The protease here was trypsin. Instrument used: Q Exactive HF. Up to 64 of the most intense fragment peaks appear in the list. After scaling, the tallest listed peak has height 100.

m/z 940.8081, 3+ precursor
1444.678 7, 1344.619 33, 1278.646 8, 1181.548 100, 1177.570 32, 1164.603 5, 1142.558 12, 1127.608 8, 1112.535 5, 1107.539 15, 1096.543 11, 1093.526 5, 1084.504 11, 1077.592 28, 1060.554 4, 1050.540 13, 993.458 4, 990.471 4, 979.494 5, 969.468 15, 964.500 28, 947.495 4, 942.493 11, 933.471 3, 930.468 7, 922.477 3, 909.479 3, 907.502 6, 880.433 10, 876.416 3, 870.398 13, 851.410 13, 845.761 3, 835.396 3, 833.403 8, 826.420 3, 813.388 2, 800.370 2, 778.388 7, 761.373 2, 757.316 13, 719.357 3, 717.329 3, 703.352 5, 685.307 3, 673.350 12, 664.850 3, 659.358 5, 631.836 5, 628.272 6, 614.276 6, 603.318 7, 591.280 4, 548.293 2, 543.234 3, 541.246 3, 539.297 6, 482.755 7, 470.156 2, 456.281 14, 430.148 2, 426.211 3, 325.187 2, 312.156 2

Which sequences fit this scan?
IHTHNTFLLQGTLYPDVIESC[Carbamidomethyl]SFK
Certainty: near certain, 99%

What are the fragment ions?
int. PDV 312.156 | b7^2 426.211 | b8^2 482.755 | b9^2 539.297 | y4 541.246 | y10^2 591.280 | b10^2 603.318 | y5 628.272 | b11^2 631.836 | b12-18^2 673.350 | y6 757.316 | b7-18 833.403 | b7 851.410 | y7 870.398 | b8 964.500 | y8 969.468 | y18-17^2 1050.540 | b9-17 1060.554 | b9 1077.592 | y9 1084.504 | y10 1181.548 | y11 1344.619

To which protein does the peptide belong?
GMP synthase [glutamine-hydrolyzing] (BN1205_025130, A0A0F7UX22, Toxoplasma gondii), residues 398 to 421; the same sequence is also encoded elsewhere (other genes: 1).

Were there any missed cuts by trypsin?
No missed sites.